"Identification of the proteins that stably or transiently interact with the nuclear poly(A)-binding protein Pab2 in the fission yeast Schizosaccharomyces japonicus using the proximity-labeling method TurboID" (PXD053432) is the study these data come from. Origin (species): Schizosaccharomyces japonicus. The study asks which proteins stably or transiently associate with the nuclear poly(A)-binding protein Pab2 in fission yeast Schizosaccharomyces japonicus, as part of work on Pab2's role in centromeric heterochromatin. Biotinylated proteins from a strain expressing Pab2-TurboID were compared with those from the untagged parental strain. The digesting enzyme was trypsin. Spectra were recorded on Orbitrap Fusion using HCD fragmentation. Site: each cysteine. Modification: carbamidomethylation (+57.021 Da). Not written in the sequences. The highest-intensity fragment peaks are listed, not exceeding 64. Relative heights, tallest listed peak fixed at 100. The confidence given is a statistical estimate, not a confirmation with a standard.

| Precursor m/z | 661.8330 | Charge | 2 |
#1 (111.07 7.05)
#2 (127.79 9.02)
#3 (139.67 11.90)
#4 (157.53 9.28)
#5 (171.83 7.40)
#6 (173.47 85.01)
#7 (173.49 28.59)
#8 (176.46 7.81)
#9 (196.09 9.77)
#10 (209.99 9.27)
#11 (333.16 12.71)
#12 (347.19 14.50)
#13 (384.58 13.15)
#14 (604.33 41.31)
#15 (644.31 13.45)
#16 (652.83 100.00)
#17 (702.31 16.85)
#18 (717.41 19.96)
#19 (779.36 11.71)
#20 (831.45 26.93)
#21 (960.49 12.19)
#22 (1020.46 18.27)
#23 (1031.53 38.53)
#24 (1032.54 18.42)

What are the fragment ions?
347.19 y3+ +AEK, 604.33 y6+ +SGI, 717.41 y7+ +L, 831.45 y8+ +N, 960.49 y9+ +E, 1031.53 y10+ +A, 702.31 b6-NH3+, 652.83 precursor-H2O++

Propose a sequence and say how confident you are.
QYAENLSGIAEK
Assignment confidence: 0.99
Runners-up: n/a

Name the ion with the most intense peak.
The ion precursor-H2O++ accounts for m/z 652.83: the whole peptide after loss of water.

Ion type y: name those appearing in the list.
y3, y6, y7, y8, y9 and y10.

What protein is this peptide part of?
mRNA cleavage and polyadenylation specificity factor complex associated protein (ppn1, B6K4E4), residues 388 to 399.

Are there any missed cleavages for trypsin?
No.